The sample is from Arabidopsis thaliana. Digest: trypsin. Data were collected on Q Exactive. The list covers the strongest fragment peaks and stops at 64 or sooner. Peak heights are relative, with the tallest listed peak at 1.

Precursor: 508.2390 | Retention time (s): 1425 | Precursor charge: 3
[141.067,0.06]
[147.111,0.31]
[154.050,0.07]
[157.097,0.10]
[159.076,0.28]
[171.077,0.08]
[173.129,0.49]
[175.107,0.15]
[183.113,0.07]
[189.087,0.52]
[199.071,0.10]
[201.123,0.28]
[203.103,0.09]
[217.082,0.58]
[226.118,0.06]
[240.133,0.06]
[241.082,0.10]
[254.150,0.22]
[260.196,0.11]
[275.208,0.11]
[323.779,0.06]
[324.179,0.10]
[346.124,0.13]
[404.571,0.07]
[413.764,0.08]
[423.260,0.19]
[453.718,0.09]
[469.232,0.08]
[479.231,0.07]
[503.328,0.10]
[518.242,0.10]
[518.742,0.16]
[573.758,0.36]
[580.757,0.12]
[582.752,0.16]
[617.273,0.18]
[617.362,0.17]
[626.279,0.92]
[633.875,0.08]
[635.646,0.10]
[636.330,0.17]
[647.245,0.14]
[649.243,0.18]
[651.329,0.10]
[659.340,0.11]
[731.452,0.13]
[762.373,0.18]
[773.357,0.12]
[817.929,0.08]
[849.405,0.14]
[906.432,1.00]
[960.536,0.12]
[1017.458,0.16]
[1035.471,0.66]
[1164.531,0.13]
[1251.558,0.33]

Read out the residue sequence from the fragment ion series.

The 3+ precursor ion, m/z 508.2390, has neutral mass 1521.695 Da.

The y ions, taken from the C-terminus, build up from water plus a proton (19.018):
y1 147.111: +128.093 = K
y2 260.196: +113.085 = L/I
y3 423.260: +163.064 = Y
y(n) 762.373: +339.113 = a gap (residues unknown)
y(n) 849.405: +87.032 = S
y(n) 906.432: +57.027 = G
y(n) 1035.471: +129.039 = E
y(n) 1164.531: +129.060 = E
y(n) 1251.558: +87.027 = S
Intact peptide (MH+) less the final y ion: 271.14 = a gap that may be D + R (this step gives no order)

b fragments, read from the N-terminus, starting with one proton (1.007):
b2 159.076: +158.069 = a gap that may be A + S, or G + T (this step gives no order)
b(n) 617.273: +458.197 = a gap (residues unknown)

b 159.076 plus y 1251.558 differs from the neutral mass plus two protons by 113.08 = L/I

The steps fix [158.069 Da]LSEEGS[339.113 Da]YLK, where a mass stands for residues that they leave open. L is written for L/I.

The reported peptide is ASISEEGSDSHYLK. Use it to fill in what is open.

Gap 158.069 -> AS (158.069)
Gap 339.113 -> DSH (339.118)
The whole peptide comes to 1521.695 Da, against 1521.695 measured.

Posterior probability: 99%
Peaks accounted for:
- y8, 906.432
- y11(2+), 626.279
- y9, 1035.471
- internal-SE, 217.082
- internal-SE-28, 189.087
- internal-SI-28, 173.129
- y10-18(2+), 573.758
- y11, 1251.558
- y1, 147.111
- b2, 159.076
- internal-SI, 201.123
- b3-18, 254.150
- y3, 423.260
- y6, 762.373
- b6, 617.273
- y9-18, 1017.458
- y10(2+), 582.752
- y7, 849.405
- y10, 1164.531
- internal-SEE, 346.124
- y2, 260.196
- internal-SE-18, 199.071
- y9(2+), 518.242
- y5(2+), 324.179
- y8(2+), 453.718
- internal-SI-18, 183.113
- b2-18, 141.067